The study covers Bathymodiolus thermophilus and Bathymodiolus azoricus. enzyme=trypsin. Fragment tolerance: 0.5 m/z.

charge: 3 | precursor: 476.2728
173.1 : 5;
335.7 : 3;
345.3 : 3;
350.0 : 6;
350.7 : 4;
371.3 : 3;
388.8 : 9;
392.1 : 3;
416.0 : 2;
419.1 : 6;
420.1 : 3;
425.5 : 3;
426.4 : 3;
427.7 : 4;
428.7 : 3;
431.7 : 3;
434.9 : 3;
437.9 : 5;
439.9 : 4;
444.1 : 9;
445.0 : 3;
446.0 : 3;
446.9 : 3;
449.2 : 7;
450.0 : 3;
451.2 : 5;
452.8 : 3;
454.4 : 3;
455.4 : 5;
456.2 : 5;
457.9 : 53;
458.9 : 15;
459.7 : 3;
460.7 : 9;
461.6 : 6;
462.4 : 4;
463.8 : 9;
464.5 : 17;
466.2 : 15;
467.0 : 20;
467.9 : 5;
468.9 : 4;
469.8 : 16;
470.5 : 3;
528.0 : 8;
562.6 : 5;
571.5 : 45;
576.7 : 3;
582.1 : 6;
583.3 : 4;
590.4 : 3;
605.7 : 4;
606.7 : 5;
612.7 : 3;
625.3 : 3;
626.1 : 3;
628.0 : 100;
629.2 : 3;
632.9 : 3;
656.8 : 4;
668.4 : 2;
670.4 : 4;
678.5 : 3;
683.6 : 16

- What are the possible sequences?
  ATISSLLASSALHR (high, 99%)

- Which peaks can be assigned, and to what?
  670.4: y6
528.0: y10++
571.5: y11++
628.0: y12++
173.1: b2
466.2: b10++